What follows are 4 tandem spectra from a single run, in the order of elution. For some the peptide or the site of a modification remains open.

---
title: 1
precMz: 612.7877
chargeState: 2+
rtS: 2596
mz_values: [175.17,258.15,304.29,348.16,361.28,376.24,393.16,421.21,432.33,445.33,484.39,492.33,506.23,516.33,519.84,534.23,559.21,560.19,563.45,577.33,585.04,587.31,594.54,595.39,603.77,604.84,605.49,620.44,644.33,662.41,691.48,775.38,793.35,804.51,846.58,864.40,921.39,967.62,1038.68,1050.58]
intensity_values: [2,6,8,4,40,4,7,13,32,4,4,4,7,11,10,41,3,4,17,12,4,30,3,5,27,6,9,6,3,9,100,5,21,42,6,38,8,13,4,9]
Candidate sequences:
1) GEAYIAGMAGER | 0.99
Theoretical neutral mass: 1223.5605 Da
Peak identities: 175.17 y1, 258.15 b3, 304.29 y2, 361.28 y3, 393.16 a4, 421.21 b4, 432.33 y4, 484.39 y9^2, 506.23 a5, 516.33 b5-H2O, 519.84 y10^2, 534.23 b5, 563.45 y5, 577.33 a6, 587.31 b6-H2O, 603.77 precursor-H2O^2, 605.49 b6, 620.44 y6, 644.33 b7-H2O, 662.41 b7, 691.48 y7, 775.38 b8-H2O, 793.35 b8, 804.51 y8, 846.58 b9-H2O, 864.40 b9, 921.39 b10, 967.62 y9, 1038.68 y10, 1050.58 b11

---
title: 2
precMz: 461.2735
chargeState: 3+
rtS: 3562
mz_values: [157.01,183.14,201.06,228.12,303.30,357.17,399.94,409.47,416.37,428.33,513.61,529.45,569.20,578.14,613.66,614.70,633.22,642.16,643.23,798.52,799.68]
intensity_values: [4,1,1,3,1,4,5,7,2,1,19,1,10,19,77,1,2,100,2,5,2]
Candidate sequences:
1) VGAEVKPGDILVGK | 0.99
Theoretical neutral mass: 1380.7977 Da
Peak identities: 157.01 b2, 228.12 b3, 357.17 b4, 399.94 y8^2, 409.47 y12^3, 416.37 y4, 513.61 y10^2, 529.45 y5, 569.20 y11-H2O^2 or y11-NH3^2, 578.14 y11^2, 613.66 y12^2, 642.16 y13^2, 798.52 y8, 799.68 y8 M+1

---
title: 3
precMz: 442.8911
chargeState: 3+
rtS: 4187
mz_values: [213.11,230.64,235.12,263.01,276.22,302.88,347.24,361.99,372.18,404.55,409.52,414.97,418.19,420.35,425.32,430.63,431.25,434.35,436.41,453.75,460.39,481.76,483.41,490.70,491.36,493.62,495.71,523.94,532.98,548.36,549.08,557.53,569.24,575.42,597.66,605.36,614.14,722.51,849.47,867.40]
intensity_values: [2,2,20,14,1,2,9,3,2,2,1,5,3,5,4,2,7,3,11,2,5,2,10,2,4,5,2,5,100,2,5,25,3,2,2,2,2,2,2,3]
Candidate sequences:
1) GRM[Oxidation]VVYQGGTSR | 0.75
Peak identities: 361.99 b6^2, 420.35 y4, 434.35 y8^2, 460.39 b4, 532.98 b10^2, 557.53 y10^2, 605.36 y6, 722.51 b6, 867.40 y8

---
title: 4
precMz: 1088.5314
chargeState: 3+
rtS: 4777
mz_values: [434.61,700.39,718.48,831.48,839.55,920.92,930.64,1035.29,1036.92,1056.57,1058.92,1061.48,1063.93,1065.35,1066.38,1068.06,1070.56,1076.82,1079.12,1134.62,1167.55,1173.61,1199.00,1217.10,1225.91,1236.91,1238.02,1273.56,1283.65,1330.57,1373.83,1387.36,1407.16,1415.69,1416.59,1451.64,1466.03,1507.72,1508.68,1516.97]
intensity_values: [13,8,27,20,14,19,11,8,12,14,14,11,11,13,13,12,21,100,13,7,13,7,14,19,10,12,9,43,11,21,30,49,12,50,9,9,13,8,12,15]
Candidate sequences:
1) NSGVEAVIEGVGDHALEYMTGGM[Oxidation]VINLGTTGR | 0.85
Theoretical neutral mass: 3262.5598 Da
Peak identities: 700.39 y7-H2O, 718.48 y7, 831.48 y8, 839.55 b17^2, 930.64 y9, 1036.92 b20^2, 1056.57 b21-H2O^2, 1076.82 y20^2, 1134.62 y11, 1167.55 b23^2, 1173.61 y12-H2O, 1217.10 b24^2, 1273.56 b25^2, 1330.57 b26^2, 1387.36 b27^2, 1415.69 b28^2, 1507.72 b30-H2O^2, 1516.97 b30^2

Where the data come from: The study examines how the marine verrucomicrobium Lentimonas sp. CC4 degrades complex sulfated fucans from brown algae using a large plasmid carrying many glycoside hydrolases and sulfatases. Proteomes were compared across cultures grown in minimal medium on different carbon sources (iota-carrageenan, galactose, fucose, and sulfated fucans from two algae), in triplicate. Sample details: organism: Lentimonas sp; material: cells; extract: soluble proteins, in-gel tryptic digest. The peptides result from digestion with trypsin. Run on LTQ Orbitrap, fragmented with CID. MS2 resolution: low (0.5 m/z tolerance).